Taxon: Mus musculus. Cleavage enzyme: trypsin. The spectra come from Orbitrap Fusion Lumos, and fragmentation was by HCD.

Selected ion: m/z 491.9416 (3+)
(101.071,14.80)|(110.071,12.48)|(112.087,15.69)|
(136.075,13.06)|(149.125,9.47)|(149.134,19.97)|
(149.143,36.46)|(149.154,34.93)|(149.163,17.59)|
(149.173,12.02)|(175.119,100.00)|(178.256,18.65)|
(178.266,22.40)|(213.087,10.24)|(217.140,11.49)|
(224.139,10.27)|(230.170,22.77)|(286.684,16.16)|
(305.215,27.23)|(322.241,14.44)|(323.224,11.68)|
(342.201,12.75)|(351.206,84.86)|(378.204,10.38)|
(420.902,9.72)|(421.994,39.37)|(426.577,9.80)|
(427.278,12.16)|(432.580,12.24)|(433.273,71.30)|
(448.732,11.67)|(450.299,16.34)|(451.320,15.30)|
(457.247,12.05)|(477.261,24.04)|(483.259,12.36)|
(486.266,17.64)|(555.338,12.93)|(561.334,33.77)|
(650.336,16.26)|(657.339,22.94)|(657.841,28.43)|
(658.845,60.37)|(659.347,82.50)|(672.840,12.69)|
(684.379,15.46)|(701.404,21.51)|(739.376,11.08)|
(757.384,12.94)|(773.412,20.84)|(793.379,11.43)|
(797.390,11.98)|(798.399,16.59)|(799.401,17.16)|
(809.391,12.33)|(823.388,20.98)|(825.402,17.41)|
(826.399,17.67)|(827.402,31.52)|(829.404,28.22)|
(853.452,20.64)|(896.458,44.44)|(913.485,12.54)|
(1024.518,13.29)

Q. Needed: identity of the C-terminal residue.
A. That is arginine (R).

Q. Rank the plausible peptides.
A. (tmtpro)-QQPDEQLRR
Confidence: firm, 99%
Other candidates: -

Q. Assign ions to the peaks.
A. 101.071 -> imm. Q, 112.087 -> imm. R-NH3, 175.119 -> y1+, 286.684 -> y4++, 305.215 -> whole tag, 342.201 -> y5-H2O++, 351.206 -> y5++, 427.278 -> y3-NH3+, 433.273 -> b1+, 448.732 -> y7-NH3++, 457.247 -> y7++, 486.266 -> prec-NH3+++, 555.338 -> y4-NH3+, 561.334 -> b2+, 684.379 -> y5-NH3+, 701.404 -> y5+, 739.376 -> internal PDEQLR, 773.412 -> b4+, 799.401 -> y6-NH3+, 896.458 -> y7-NH3+, 913.485 -> y7+, 1024.518 -> y8-NH3+